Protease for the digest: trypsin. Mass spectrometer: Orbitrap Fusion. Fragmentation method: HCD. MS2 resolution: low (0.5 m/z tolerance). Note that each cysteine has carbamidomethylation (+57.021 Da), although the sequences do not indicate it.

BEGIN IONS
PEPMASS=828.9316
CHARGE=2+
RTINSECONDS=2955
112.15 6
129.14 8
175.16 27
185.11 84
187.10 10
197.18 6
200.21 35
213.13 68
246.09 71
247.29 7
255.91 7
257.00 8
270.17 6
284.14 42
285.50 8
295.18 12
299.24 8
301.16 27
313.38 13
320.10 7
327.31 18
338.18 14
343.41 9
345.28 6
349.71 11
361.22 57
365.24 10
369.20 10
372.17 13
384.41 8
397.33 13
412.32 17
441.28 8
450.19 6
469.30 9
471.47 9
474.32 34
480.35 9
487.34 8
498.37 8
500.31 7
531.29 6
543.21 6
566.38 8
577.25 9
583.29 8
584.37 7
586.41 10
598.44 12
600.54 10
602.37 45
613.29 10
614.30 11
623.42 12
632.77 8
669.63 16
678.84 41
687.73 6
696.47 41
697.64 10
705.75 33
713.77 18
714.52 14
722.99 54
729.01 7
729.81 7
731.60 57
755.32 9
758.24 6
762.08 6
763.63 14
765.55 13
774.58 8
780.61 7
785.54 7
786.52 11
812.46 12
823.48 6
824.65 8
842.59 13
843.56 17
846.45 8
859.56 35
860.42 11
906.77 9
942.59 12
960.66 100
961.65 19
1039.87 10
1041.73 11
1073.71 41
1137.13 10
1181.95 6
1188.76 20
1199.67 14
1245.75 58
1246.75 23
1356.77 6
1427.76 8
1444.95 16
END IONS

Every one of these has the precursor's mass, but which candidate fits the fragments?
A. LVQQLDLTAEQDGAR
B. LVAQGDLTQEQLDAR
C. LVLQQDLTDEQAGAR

Candidate B: LVAQGDLTQEQLDAR. Matched ions (b and y): 10 for A, 22 for B and 9 for C.

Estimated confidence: confident
Ion assignments: y1 175.16 | a2 185.11 | b2 213.13 | y2 246.09 | b3 284.14 | y3 361.22 | a4 384.41 | b4 412.32 | a5 441.28 | b5 469.30 | y4 474.32 | b6-H2O 566.38 | y5 602.37 | y11(2+) 623.42 | y12(2+) 687.73 | y13(2+) 722.99 | y6 731.60 | b8-H2O 780.61 | y7 859.56 | y7 iso1 860.42 | y8-H2O 942.59 | y8 960.66 | y8 iso1 961.65 | y9 1073.71 | y10 1188.76 | y11 1245.75 | y11 iso1 1246.75 | y12-NH3 1356.77 | y13-NH3 1427.76 | y13 1444.95